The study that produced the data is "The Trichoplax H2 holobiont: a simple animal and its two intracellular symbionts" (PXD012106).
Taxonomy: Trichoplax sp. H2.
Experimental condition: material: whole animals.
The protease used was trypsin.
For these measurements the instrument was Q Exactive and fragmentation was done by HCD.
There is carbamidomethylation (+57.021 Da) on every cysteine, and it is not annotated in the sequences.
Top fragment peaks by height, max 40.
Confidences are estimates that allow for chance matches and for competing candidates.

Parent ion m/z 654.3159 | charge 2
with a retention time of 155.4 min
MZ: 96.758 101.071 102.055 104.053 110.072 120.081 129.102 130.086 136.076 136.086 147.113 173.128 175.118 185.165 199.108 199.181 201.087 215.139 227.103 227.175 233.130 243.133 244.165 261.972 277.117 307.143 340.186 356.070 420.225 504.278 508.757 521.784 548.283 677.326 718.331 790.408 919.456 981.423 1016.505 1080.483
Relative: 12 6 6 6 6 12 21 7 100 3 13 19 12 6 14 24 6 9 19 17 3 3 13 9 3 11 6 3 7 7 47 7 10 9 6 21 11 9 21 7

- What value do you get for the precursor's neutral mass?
  First m/z − 1.00728, then × 2: 1306.617 Da.

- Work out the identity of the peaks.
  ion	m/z
y1+ +K	147.113
y2+ +C	307.143
y3+ +I	420.225
y5+ +GA	548.283
y6+ +E	677.326
y7+ +L	790.408
y8+ +E	919.456
y9+ +P	1016.505
y9++	508.757
y1-H2O+	129.102
y1-NH3+	130.086
a2+	101.071
internal PE-CO	199.108
internal EL-CO	215.139
internal PE	227.103
internal EL	243.133
internal PEL	340.186
Imm-E	102.055
Imm-Y	136.076

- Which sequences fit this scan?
  AGYPELEGAICK (99%)